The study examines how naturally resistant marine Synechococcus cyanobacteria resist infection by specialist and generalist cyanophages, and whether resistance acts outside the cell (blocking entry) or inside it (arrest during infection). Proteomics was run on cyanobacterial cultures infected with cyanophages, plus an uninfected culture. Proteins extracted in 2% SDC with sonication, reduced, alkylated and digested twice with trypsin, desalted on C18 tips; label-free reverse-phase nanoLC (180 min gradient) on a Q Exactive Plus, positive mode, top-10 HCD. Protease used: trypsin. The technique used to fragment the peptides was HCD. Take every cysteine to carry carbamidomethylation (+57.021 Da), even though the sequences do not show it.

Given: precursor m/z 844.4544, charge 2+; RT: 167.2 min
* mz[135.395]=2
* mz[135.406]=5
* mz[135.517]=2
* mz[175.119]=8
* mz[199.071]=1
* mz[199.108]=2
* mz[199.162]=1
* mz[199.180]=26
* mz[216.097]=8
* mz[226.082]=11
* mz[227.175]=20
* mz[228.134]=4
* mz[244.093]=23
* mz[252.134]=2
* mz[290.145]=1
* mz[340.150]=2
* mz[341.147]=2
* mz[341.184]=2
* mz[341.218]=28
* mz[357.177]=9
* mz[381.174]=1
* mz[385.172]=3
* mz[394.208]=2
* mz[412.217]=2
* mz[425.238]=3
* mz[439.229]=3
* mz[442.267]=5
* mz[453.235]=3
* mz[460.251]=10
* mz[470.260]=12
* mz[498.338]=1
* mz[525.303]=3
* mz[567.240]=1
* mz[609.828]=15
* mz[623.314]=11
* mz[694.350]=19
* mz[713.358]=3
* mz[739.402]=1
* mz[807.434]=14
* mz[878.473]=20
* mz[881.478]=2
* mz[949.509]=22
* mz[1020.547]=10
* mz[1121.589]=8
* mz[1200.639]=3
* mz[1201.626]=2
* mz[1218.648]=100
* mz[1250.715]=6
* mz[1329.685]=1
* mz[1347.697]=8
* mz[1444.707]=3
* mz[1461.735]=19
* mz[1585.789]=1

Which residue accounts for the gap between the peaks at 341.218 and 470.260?
The separation is 129.042, consistent with glutamate (E) at residue mass 129.043.

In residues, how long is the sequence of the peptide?
Residue count: 16.

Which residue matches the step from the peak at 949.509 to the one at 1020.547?
The residue matching the gap of 71.038 is alanine (A), residue mass 71.037.

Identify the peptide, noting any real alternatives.
IINEPTAAALAYGLDR (high, 99%)

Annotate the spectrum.
175.119 [y1], 199.108 [int. PT], 199.180 [a2], 216.097 [int. NE-28], 226.082 [int. NE-18], 227.175 [b2], 228.134 [int. IN], 244.093 [int. NE], 290.145 [y2], 341.147 [int. NEP], 341.184 [int. PTAA], 341.218 [b3], 357.177 [int. INE], 412.217 [int. PTAAA], 442.267 [a4], 453.235 [b4-17], 460.251 [y4], 470.260 [b4], 525.303 [int. PTAAAL], 609.828 [y12^2+], 623.314 [y5], 694.350 [y6], 739.402 [b7], 807.434 [y7], 878.473 [y8], 881.478 [b9], 949.509 [y9], 1020.547 [y10], 1121.589 [y11], 1200.639 [y12-18], 1201.626 [y12-17], 1218.648 [y12], 1329.685 [y13-18], 1347.697 [y13], 1444.707 [y14-17], 1461.735 [y14]

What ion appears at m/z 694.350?
At m/z 694.350: y6, corresponding to the last 6 residues (AYGLDR), charge 1+.

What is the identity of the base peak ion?
At m/z 1218.648 the ion is y12, which denotes the last 12 residues (PTAAALAYGLDR), charge 1+.

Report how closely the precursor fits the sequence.
The computed m/z is 844.4543; the error is therefore +0.1 ppm.